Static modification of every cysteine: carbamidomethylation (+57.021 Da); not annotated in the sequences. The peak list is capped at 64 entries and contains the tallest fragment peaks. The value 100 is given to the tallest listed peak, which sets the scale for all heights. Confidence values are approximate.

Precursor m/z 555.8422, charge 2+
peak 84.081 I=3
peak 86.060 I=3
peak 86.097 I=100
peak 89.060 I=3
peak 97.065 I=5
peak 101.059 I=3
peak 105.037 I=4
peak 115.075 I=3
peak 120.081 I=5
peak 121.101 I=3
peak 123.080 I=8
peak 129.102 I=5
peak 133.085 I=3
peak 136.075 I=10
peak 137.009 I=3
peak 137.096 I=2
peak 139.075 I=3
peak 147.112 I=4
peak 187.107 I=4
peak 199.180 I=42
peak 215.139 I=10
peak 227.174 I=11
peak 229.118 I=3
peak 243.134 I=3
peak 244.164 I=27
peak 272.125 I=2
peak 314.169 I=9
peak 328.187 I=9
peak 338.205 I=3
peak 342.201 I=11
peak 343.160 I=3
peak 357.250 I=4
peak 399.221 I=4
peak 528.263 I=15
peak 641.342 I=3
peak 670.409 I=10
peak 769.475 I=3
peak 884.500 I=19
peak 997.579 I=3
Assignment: ILDVLAEIPK
Confidence in the match: firm, 99%
Modified residues: none
Calculated monoisotopic mass: 1109.6696 Da
Bond coverage: 7 of 9
Protein's organism: Macaca mulatta
Measured neutral mass: 1109.670 Da
Fragment ions:
peak 84.081 I=3 <imm. K-NH3>
peak 86.060 I=3 <unknown>
peak 86.097 I=100 <imm. L/I>
peak 89.060 I=3 <unknown>
peak 97.065 I=5 <unknown>
peak 101.059 I=3 <unknown>
peak 105.037 I=4 <unknown>
peak 115.075 I=3 <unknown>
peak 120.081 I=5 <unknown>
peak 121.101 I=3 <unknown>
peak 123.080 I=8 <unknown>
peak 129.102 I=5 <y1-H2O>
peak 133.085 I=3 <unknown>
peak 136.075 I=10 <unknown>
peak 137.009 I=3 <unknown>
peak 137.096 I=2 <unknown>
peak 139.075 I=3 <unknown>
peak 147.112 I=4 <y1>
peak 187.107 I=4 <unknown>
peak 199.180 I=42 <a2>
peak 215.139 I=10 <internal-EI-CO>
peak 227.174 I=11 <b2>
peak 229.118 I=3 <internal-LD>
peak 243.134 I=3 <internal-EI>
peak 244.164 I=27 <y2>
peak 272.125 I=2 <unknown>
peak 314.169 I=9 <internal-LAE>
peak 328.187 I=9 <internal-LDV>
peak 338.205 I=3 <unknown>
peak 342.201 I=11 <b3>
peak 343.160 I=3 <unknown>
peak 357.250 I=4 <y3>
peak 399.221 I=4 <internal-DVLA>
peak 528.263 I=15 <unknown>
peak 641.342 I=3 <unknown>
peak 670.409 I=10 <y6>
peak 769.475 I=3 <y7>
peak 884.500 I=19 <y8>
peak 997.579 I=3 <y9>

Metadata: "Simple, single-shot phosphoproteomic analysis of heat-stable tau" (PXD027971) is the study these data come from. The study covers Macaca mulatta and Rattus norvegicus. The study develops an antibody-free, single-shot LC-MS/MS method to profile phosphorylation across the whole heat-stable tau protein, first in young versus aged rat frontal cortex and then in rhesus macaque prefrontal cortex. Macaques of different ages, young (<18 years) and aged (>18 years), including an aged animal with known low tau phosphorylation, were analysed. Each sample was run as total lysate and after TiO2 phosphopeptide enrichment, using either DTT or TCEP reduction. Sample details: material: dorsolateral prefrontal cortex; time: 19.5 years of age; age group: aged, low tau phosphorylation; extract: heat-stable fraction, total lysate (unenriched). The proteins were cleaved with trypsin. Tandem mass spectra were obtained on Q Exactive.